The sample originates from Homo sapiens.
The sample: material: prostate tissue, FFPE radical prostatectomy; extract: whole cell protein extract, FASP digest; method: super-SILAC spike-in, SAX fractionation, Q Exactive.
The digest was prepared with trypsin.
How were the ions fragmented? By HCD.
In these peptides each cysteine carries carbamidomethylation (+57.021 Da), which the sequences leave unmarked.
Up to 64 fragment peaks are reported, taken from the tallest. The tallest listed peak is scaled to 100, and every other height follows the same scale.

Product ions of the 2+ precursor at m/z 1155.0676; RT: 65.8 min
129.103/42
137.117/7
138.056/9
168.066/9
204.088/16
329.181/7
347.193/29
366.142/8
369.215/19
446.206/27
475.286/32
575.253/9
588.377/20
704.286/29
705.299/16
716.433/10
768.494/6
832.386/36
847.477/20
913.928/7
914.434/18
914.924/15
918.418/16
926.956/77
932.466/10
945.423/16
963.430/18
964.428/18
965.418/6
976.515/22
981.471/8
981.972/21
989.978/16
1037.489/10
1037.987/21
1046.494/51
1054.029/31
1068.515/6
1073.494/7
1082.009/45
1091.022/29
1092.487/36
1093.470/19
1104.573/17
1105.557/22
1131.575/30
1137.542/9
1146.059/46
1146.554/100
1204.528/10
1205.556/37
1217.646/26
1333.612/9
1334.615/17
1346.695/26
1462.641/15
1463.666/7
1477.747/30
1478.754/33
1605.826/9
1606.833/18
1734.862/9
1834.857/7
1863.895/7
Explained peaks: prec-NH3++ = 1146.554; b17++ = 1046.494; prec-H2O++ = 1146.059; b18++ = 1082.009; y1-H2O = 129.103; b10 = 1205.556; b9 = 1092.487; b7 = 832.386; y12 13C = 1478.754; y4 = 475.286; y17++ = 1054.029; y12 = 1477.747; y3 = 347.193; b6 = 704.286; b4 = 446.206; y10 = 1217.646; y11 = 1346.695; y8 = 976.515; b17-NH3++ = 1037.987; b16++ = 981.972; y5 = 588.377; y7 = 847.477; b8 13C = 964.428; b8 = 963.430; y9 = 1104.573; y16++ = 989.978; b8-H2O = 945.423; b12 = 1462.641; y6 = 716.433; y15++ = 932.466; b17-H2O++ = 1037.489; b5 = 575.253; y14 = 1734.862; y13 = 1605.826; b11 = 1333.612; y16-NH3++ = 981.471; y15 = 1863.895; b15 = 1834.857; y3-H2O = 329.181; b18-NH3++ = 1073.494
Hits:
- AMKDEEKMEIQEMQLKEAK (confidence 50%)
- AMKDEEKMELQEMQLKEAK (confidence 50%)
Mass alone cannot separate the I and L versions.
Observed mass: 2308.121 Da